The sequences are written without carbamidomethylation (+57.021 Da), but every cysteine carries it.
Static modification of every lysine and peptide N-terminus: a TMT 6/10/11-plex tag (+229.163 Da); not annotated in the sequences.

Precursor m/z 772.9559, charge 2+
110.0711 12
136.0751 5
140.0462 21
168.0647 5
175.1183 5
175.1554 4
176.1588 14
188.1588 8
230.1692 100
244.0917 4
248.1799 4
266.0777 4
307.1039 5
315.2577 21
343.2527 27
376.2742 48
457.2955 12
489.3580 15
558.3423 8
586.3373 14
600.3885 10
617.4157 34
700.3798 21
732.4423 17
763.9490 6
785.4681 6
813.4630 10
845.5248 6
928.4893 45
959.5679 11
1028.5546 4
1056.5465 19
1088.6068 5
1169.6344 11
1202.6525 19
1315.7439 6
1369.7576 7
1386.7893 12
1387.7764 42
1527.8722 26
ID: INENIDQIK
Probability correct: 99%
Calculated mass: 1543.8976 Da | Error: -0.2 ppm | Bond coverage: 8 of 8 | From protein: Uncharacterized protein (NEMVEDRAFT_v1g207973, A7S7G4) | Location: 431-439 | Precursor neutral mass: 1543.897 Da | Termini: one end was not made by the enzyme | Residues the ladder does not order: none
Identified fragments:
* 376.2742 = y1
* 489.3580 = y2
* 617.4157 = y3
* 732.4423 = y4
* 845.5248 = y5
* 959.5679 = y6
* 1088.6068 = y7
* 1202.6525 = y8
* 343.2527 = b1
* 457.2955 = b2
* 586.3373 = b3
* 700.3798 = b4
* 813.4630 = b5
* 928.4893 = b6
* 1056.5465 = b7
* 1169.6344 = b8
* 600.3885 = y3-NH3
* 315.2577 = a1
* 558.3423 = a3
* 785.4681 = a5
* 1028.5546 = a7
* 763.9490 = parent-H2O++
* 244.0917 = internal-NE
* 230.1692 = whole tag

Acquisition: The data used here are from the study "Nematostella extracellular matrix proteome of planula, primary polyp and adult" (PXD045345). The sample was taken from Nematostella vectensis. Recorded for this sample: material: decellularized mesoglea (extracellular matrix). The proteins were cleaved with trypsin. Measured on Q Exactive.